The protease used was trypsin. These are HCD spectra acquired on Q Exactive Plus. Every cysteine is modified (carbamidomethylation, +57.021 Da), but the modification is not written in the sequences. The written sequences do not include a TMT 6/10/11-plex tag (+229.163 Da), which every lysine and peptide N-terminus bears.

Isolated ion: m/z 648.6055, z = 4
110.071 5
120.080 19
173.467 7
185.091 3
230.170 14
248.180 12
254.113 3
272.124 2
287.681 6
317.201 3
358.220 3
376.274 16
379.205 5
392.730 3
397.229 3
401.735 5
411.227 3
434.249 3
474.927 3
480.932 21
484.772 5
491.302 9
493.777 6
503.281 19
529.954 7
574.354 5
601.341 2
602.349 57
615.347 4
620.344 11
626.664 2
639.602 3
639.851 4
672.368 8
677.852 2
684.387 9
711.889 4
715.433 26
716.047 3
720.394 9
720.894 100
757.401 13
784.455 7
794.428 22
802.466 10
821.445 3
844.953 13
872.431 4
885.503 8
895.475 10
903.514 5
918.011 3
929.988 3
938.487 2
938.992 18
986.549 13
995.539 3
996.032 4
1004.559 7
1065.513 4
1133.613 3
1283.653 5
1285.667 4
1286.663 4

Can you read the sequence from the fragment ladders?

The precursor has m/z 648.6055 and charge 4+, which gives a neutral mass of 2590.393 Da.

We read the y series from the C-terminus, starting from water plus a proton (19.018):
y1 376.274: +357.256 = K(+229.16)
y2 491.302: +115.028 = D
y3 620.344: +129.042 = E
y4 757.401: +137.057 = H
y5 872.431: +115.030 = D
Delta mass, final y ion to intact peptide (MH+): 1718.97 = an unread stretch

b ions, from the N-terminus, starting at a proton (1.007):
b1 317.201: +316.194 = S with the terminal +229.16
b2 503.281: +186.080 = W
b3 602.349: +99.068 = V
b4 715.433: +113.084 = L/I
b5 802.466: +87.033 = S
b6 903.514: +101.048 = T
b7 1004.559: +101.045 = T

The complement of y 872.431 lies 715.42 from b 1004.559: an unread stretch

That gives SWVLSTT[gap 715.42]DHEDK; these steps do not settle the rest. L is written for L/I.

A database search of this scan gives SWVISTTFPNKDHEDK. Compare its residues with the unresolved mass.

FPNK(tmt) weighs 715.422, for the gap of 715.42.
Peptide mass: 2590.400 Da (calculated).

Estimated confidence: confident, 99%
Ions assigned: 376.27 y1; 491.30 y2; 620.34 y3; 757.40 y4; 379.21 y4²⁺; 872.43 y5; 615.35 y6²⁺; 672.37 y7²⁺; 720.89 y8²⁺; 480.93 y8³⁺; 794.43 y9²⁺; 529.95 y9³⁺; 844.95 y10²⁺; 895.48 y11²⁺; 938.99 y12²⁺; 995.54 y13²⁺; 317.20 b1; 503.28 b2; 602.35 b3; 715.43 b4; 802.47 b5; 903.51 b6; 1004.56 b7; 918.01 b12²⁺; 711.89 y8-H2O²⁺; 929.99 y12-H2O²⁺; 784.46 b5-H2O; 885.50 b6-H2O; 1133.61 b8-H2O; 574.35 a3; 684.39 int. PNKD; 821.45 int. PNKDH; 110.07 Imm-H; 120.08 Imm-F; 230.17 cleaved tag